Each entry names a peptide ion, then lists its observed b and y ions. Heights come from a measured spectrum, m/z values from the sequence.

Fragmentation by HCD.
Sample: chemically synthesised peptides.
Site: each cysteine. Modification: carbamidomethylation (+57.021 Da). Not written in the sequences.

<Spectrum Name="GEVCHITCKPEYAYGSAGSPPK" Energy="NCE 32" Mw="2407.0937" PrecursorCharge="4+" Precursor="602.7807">
<x>147.113 171.113 187.071 244.166 278.658 286.140 322.174 341.218 428.250 432.217 446.170 485.272 492.220 515.899 556.309 570.253 583.229 643.341 656.295 662.314 696.313 700.362 708.328 737.826 773.345 797.361 854.877 856.901 863.426 883.387 913.443 934.463 957.392 1085.487 1097.526 1323.622</x>
<y>9 4 4 20 2 2 3 100 9 3 2 44 4 3 31 3 9 19 4 4 15 46 4 7 28 8 4 5 15 6 4 3 7 2 3 3</y>
<ion>"y1" "y3++" "b2" "y2" "y6++" "b3" "y7++" "y3" "y4" "y9++" "b4" "y5" "b12+++" "b13+++" "y6" "b14+++" "b5" "y7" "b11++" "y13++" "b6" "y8" "y19+++" "b12++" "b13++" "b7" "b14++" "y16++" "y9" "b15++" "y17++" "y10" "b8" "b9" "y11" "y13"</ion>
</Spectrum>

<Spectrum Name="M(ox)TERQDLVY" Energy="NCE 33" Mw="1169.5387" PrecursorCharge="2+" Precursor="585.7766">
<x>182.081 249.090 281.150 331.650 389.163 445.705 534.234 662.293 777.320 793.420 890.404 922.463 989.472 1023.511</x>
<y>32 3 11 1 47 4 2 2 100 1 81 2 18 1</y>
<ion>"y1" "b2" "y2" "b5++" "b6++" "b7++" "b4" "b5" "b6" "y6" "b7" "y7" "b8" "y8"</ion>
</Spectrum>

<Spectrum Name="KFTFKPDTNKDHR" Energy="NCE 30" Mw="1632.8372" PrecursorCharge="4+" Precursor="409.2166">
<x>156.593 175.119 214.106 276.171 278.154 312.178 328.162 335.175 385.699 403.221 427.205 441.563 443.212 453.565 487.249 491.739 502.588 524.287 540.280 555.300 555.786 629.320 652.382 679.844 770.390 982.470</x>
<y>11 33 10 14 3 100 19 2 12 6 27 11 7 12 2 45 24 9 5 5 9 7 4 4 2 4</y>
<ion>"y2++" "y1" "y3++" "b2" "y4++" "y2" "y8+++" "y5++" "y6++" "b10+++" "y3" "b11+++" "y7++" "y11+++" "b12+++" "y8++" "y12+++" "b4" "b9++" "y4" "y9++" "y10++" "b5" "y11++" "y6" "y8"</ion>
</Spectrum>

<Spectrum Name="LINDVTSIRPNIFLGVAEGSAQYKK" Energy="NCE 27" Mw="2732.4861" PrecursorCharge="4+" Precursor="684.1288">
<x>147.113 227.175 275.208 341.218 391.214 438.271 455.735 456.245 491.254 540.788 555.314 555.319 566.330 569.299 625.841 626.679 637.367 656.361 664.374 668.883 693.385 699.375 724.399 727.067 742.417 760.090 781.420 798.432 827.470 836.447 861.465 874.141 910.463 939.515 981.500 1039.573 1080.568 1090.097 1137.590 1139.631 1250.674</x>
<y>2 26 1 4 2 1 3 5 6 3 2 2 1 5 2 1 2 3 2 1 5 2 3 21 2 11 11 12 2 100 2 12 9 1 10 2 2 5 6 2 2</y>
<ion>"y1" "b2" "y2" "b3" "y7++" "y3" "y8++" "b4" "y9++" "y10++" "b5" "b10++" "y4" "y11++" "y12++" "y17+++" "y5" "b6" "y18+++" "b12++" "y19+++" "y13++" "y6" "y20+++" "b13++" "y21+++" "y7" "y22+++" "b15++" "y23+++" "y16++" "y24+++" "y8" "y17++" "y9" "y19++" "y10" "y20++" "y11" "y21++" "y12"</ion>
</Spectrum>

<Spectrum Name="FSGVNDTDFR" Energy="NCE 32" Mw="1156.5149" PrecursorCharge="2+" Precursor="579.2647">
<x>175.119 235.108 292.129 322.187 384.170 391.198 433.704 437.214 462.215 505.241 505.731 538.262 620.267 653.289 721.315 767.332 836.342 866.400 923.422 1010.454</x>
<y>10 33 21 100 2 4 2 8 1 1 1 31 1 25 1 98 1 13 69 36</y>
<ion>"y1" "b2" "b3" "y2" "y6++" "b4" "y7++" "y3" "y8++" "b5" "y9++" "y4" "b6" "y5" "b7" "y6" "b8" "y7" "y8" "y9"</ion>
</Spectrum>

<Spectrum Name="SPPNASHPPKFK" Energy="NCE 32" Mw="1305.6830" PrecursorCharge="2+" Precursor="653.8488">
<x>147.113 185.092 282.145 294.181 467.225 519.329 561.806 580.796 610.333 616.382 691.316 753.441 840.473 911.510 1013.516 1025.553 1122.605</x>
<y>12 41 5 13 5 5 27 5 60 78 22 6 10 5 5 10 100</y>
<ion>"y1" "b2" "b3" "y2" "b5" "y4" "y10++" "b11++" "y11++" "y5" "b7" "y6" "y7" "y8" "b10" "y9" "y10"</ion>
</Spectrum>

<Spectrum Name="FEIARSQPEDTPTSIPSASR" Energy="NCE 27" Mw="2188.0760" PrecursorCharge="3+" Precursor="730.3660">
<x>175.119 259.140 262.151 277.118 333.188 390.202 416.719 420.220 458.248 461.239 465.246 508.772 517.273 529.767 587.280 617.341 630.357 637.804 679.333 686.331 704.373 717.389 736.854 780.370 818.437 832.431 864.929 900.448 915.489 929.484 956.990 1016.537 1021.511 1058.526 1131.564 1173.553 1260.607 1274.601 1357.659 1672.818</x>
<y>2 12 1 23 1 4 2 4 40 1 2 4 100 3 8 4 10 15 9 2 2 24 1 1 19 44 2 8 67 1 19 8 4 9 8 20 1 36 2 2</y>
<ion>"y1" "y5++" "y2" "b2" "y3" "b3" "b7++" "y4" "y9++" "b4" "b8++" "y10++" "y5" "b9++" "b10++" "b5" "y6" "b11++" "y13++" "b12++" "b6" "y7" "b13++" "b14++" "y8" "b7" "y16++" "y17++" "y9" "b8" "y18++" "y10" "y19++" "b9" "y11" "b10" "y12" "b11" "y13" "b15"</ion>
</Spectrum>

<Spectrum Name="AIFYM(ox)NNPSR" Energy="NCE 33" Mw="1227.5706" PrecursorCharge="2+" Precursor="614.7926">
<x>175.119 185.128 262.151 332.197 359.204 367.666 449.198 473.247 495.260 522.732 579.274 587.290 642.296 734.325 897.388 1044.457</x>
<y>19 73 8 24 77 12 27 28 3 21 1 90 2 100 74 62</y>
<ion>"y1" "b2" "y2" "b3" "y3" "y6++" "y7++" "y4" "b4" "y8++" "y9++" "y5" "b5" "y6" "y7" "y8"</ion>
</Spectrum>

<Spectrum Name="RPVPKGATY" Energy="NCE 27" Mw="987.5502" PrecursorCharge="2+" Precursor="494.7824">
<x>182.081 283.129 353.230 404.245 578.377 636.335 706.436</x>
<y>59 90 72 57 31 34 100</y>
<ion>"y1" "y2" "b3" "b8++" "b5" "y6" "b7"</ion>
</Spectrum>

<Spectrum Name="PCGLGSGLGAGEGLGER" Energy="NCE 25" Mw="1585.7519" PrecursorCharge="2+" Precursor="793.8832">
<x>175.119 258.091 304.162 315.112 361.183 428.196 474.267 485.218 531.289 572.250 580.289 629.271 636.831 660.331 665.341 717.353 742.355 745.357 788.390 799.377 845.411 870.414 958.495 1015.517 1056.478 1102.549 1159.570 1272.654 1329.676 1489.706</x>
<y>26 100 8 61 24 72 3 18 37 20 5 10 5 7 10 44 29 41 48 5 98 11 22 47 12 31 80 14 58 5</y>
<ion>"y1" "b2" "y2" "b3" "y3" "b4" "y4" "b5" "y5" "b6" "y13++" "b7" "y14++" "y6" "y15++" "y7" "b8" "y16++" "y8" "b9" "y9" "b10" "y10" "y11" "b12" "y12" "y13" "y14" "y15" "y16"</ion>
</Spectrum>